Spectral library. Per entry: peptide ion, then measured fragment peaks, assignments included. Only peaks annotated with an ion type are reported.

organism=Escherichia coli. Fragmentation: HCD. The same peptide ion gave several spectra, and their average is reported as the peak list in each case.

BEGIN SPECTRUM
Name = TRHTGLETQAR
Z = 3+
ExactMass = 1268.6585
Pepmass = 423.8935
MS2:
102.055 361 <immonium E>
110.072 916 <immonium H>
112.087 221 <immonium R-NH3>
158.094 209 <y1-NH3>
175.120 647 <y1>
241.131 267 <b2-NH3>
246.157 285 <y2>
248.634 235 <b4++>
258.156 288 <b2>
268.140 454 <b5-H2O++>
277.146 364 <b5++>
374.214 356 <y3>
395.215 304 <b3>
475.263 999 <y4>
553.282 643 <b5>
586.295 412 <y5-H2O>
604.307 986 <y5>
666.367 301 <b6>
774.410 217 <y7>
END SPECTRUM
Confidence: secure, 99%

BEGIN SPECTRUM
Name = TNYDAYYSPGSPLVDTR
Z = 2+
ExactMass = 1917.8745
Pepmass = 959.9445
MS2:
136.077 108 <immonium Y>
175.120 67 <y1>
216.099 310 <b2>
276.168 510 <y2>
278.115 59 <int. NY>
279.099 39 <int. YD>
379.163 76 <b3>
391.196 92 <y3>
393.142 44 <int. NYD>
464.180 41 <int. NYDA>
476.180 35 <b4-H2O>
477.165 55 <b4-NH3>
485.208 39 <int. AYYS>
490.265 32 <y4>
494.191 104 <b4>
537.231 32 <a5>
547.216 77 <b5-H2O>
548.205 79 <b5-NH3>
565.228 126 <b5>
700.405 184 <y6>
710.280 57 <b6-H2O>
711.266 76 <b6-NH3>
728.291 102 <b6>
787.435 40 <y7>
844.457 92 <y8>
874.332 40 <b7-NH3>
891.356 41 <b7>
941.510 999 <y9>
1010.530 41 <y10-H2O>
1028.542 756 <y10>
1191.607 639 <y11>
1354.672 300 <y12>
1425.708 113 <y13>
1540.740 89 <y14>
END SPECTRUM
Confidence: secure, 99%

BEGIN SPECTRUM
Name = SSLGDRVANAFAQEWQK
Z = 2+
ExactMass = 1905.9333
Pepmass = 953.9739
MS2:
120.081 343 <immonium F>
129.102 396 <y1-H2O>
147.113 389 <y1>
159.092 682 <immonium W>
257.161 306 <y2-H2O>
258.145 487 <y2-NH3>
275.172 463 <y2>
461.251 787 <y3>
590.293 336 <y4>
723.851 292 <b14++>
724.368 551 <y12++>
789.388 356 <y6>
936.460 295 <y7>
944.968 395 <p-H2O++>
945.465 999 <p-NH3++>
971.488 355 <b10>
1118.554 531 <b11>
1189.593 520 <b12>
1317.649 466 <b13>
1446.698 831 <b14>
1632.773 350 <b15>
END SPECTRUM
Confidence: secure, 99%